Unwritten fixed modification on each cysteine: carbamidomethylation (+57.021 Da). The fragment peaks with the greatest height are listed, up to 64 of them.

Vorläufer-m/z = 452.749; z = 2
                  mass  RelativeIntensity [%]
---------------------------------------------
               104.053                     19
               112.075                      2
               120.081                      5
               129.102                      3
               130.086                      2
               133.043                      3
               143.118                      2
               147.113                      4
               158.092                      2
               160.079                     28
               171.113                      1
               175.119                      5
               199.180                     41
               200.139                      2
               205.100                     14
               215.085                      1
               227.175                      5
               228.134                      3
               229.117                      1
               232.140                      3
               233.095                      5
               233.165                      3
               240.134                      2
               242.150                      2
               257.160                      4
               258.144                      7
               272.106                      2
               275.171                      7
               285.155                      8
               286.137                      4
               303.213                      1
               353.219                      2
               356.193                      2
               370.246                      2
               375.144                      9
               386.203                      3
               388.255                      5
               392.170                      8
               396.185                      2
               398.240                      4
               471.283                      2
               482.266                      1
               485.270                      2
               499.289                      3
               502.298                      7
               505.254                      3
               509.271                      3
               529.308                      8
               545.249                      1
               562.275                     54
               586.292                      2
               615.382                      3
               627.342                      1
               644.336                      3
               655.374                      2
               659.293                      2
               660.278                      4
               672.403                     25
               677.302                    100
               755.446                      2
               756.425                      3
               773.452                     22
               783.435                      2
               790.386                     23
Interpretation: MTGLNLQK (almost certain, 99%)
Calculated monoisotopic mass: 903.4848 Da
Bond coverage: 7 of 7
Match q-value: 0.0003
Observed mass: 903.483 Da
Residues whose order the peaks leave open: none
Fragment ions: 672.403 [y6]; 773.452 [y7]; 104.053 [M immonium]; 205.100 [a2]; 285.155 [internal-GLN]; 258.144 [y2-17]; 502.298 [y4]; 275.171 [y2]; 388.255 [y3]; 233.095 [b2]; 257.160 [y2-18]; 398.240 [internal-GLNL]; 147.113 [y1]; 129.102 [y1-18]; 386.203 [internal-TGLN]; 615.382 [y5]; 756.425 [y7-17]; 655.374 [y6-17]; 370.246 [y3-18]; 272.106 [b3-18]; 485.270 [y4-17]; 356.193 [internal-NLQ]; 130.086 [y1-17]; 755.446 [y7-18]; 215.085 [b2-18]

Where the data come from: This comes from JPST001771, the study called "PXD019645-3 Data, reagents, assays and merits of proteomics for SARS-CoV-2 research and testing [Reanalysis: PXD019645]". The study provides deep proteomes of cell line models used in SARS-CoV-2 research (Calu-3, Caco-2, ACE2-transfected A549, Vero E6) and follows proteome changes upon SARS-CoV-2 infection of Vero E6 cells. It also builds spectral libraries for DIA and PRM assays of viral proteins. Experimental condition: material: cells. Enzymatic digestion was performed using trypsin. The spectra were recorded on Orbitrap Fusion Lumos.